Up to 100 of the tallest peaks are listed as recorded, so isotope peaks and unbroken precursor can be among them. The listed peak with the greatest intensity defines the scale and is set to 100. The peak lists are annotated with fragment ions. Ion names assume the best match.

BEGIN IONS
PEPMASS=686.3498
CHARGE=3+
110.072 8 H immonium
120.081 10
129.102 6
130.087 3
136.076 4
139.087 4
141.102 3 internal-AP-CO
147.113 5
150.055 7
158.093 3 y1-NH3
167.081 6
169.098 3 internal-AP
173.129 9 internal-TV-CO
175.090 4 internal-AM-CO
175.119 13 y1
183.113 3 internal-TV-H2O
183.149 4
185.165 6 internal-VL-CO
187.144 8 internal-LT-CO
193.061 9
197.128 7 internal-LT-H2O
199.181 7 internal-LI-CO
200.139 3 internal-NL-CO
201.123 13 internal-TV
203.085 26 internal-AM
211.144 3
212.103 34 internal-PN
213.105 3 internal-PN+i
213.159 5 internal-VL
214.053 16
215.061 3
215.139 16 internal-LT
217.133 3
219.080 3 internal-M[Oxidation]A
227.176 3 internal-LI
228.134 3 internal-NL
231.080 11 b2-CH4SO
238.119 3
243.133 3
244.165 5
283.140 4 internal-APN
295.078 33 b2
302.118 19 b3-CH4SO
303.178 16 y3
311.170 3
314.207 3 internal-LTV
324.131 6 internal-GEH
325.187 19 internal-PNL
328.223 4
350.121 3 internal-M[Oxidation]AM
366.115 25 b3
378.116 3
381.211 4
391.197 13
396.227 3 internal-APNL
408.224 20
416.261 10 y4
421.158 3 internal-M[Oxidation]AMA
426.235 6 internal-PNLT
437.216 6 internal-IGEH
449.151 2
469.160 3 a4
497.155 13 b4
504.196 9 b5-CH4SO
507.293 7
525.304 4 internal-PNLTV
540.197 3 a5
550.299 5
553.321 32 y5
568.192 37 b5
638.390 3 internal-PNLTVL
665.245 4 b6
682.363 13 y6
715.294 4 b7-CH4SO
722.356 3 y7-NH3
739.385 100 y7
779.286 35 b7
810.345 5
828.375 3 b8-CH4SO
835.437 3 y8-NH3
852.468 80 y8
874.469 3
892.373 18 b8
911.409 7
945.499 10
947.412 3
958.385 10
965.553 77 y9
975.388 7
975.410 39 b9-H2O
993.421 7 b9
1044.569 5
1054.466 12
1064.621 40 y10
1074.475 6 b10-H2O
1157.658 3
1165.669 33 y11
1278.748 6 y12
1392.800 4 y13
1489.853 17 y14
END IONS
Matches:
1. M[Oxidation]M[Oxidation]AMAPNLTVLIGEHIGAR (98%)
Molecular formula: C87H149N25O26S3
Monoisotopic mass: 2056.0268 Da
Precursor error: +0.4 ppm
Explained intensity: 81%
Bond coverage: 16 of 18

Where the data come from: The study's record names Spodoptera frugiperda and Trichoplusia ni. The sample: strain: Sf21; material: cells; extract: tryptic peptides, high pH reversed-phase prefractionated; method: MaxQuant Andromeda peak list, HCD FTMS. Enzymatic digestion was performed using trypsin. Peaks come from MaxQuant's processed lists, in which most multiply charged fragments are given as 1+.